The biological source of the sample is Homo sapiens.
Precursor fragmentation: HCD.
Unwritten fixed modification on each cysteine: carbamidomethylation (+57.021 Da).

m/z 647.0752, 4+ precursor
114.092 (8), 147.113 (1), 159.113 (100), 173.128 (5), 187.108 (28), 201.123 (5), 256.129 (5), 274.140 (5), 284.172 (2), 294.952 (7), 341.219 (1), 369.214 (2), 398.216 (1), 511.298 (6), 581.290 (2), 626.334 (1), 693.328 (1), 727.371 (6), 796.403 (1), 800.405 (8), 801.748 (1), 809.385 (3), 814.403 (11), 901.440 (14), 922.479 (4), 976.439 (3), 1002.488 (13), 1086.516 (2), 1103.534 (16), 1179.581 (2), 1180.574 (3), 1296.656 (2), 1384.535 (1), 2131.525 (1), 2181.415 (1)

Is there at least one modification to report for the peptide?
No reportable modification.

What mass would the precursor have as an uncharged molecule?
The calculation (m/z − 1.00728) × 4 returns 2584.272 Da.

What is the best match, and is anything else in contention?
  SVSLNGNHSVLSSTVTTSSTDLNHK	very high

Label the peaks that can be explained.
y1 147.113, y2 284.172, y3 398.216, y4 511.298, y5 626.334, y6 727.371, y7 814.403, y8 901.440, y9 1002.488, y10 1103.534, y23+++ 800.405, b2 187.108, b3 274.140, b8 809.385, y7-H2O 796.403, y10-NH3 1086.516, b3-H2O 256.129, b4-H2O 369.214, a2 159.113, int(SL-CO) 173.128, int(SL) 201.123

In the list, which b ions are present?
b2, b3 and b8.

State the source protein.
Transcription factor 12 (TCF12, Q99081), residues 473 to 497.

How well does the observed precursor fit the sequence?
Since the calculated m/z is 647.0755, the error works out to -0.5 ppm.

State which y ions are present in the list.
y1, y2, y3, y4, y5, y6, y7, y8, y9, y10 and y23.